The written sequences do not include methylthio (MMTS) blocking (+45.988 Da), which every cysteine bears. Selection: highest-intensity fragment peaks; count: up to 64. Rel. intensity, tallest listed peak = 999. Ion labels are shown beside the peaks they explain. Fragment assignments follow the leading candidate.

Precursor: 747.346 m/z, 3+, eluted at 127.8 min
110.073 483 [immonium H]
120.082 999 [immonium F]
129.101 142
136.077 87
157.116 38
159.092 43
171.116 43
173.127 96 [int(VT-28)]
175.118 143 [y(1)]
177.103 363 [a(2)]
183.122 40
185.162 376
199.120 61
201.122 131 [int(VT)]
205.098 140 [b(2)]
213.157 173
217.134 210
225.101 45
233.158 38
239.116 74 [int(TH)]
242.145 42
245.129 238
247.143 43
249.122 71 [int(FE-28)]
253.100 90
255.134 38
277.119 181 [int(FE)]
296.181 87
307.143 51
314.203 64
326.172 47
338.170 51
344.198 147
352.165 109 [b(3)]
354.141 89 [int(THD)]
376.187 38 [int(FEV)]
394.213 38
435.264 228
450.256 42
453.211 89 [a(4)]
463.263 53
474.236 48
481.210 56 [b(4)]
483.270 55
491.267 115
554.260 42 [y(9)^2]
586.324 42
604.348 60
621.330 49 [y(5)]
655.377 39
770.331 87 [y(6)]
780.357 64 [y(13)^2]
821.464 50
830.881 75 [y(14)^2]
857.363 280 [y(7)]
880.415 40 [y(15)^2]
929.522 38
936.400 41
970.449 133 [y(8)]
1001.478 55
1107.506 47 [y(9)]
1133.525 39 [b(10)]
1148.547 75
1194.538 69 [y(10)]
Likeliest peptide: GFFEVTHDISHLSCADFLR 99%
Modified residues: only the fixed ones
Elemental formula: C100H146N26O29S2
Calculated monoisotopic mass: 2239.0190 Da
Intensity explained: 56%
Bonds covered: 12 of 18
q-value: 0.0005
Organism: Solanum tuberosum

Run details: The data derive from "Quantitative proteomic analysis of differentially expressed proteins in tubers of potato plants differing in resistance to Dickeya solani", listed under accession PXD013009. The sample was prepared from Solanum tuberosum. The sample: material: tuber tissue. Enzyme: trypsin. Measurements were performed with Q Exactive as the instrument.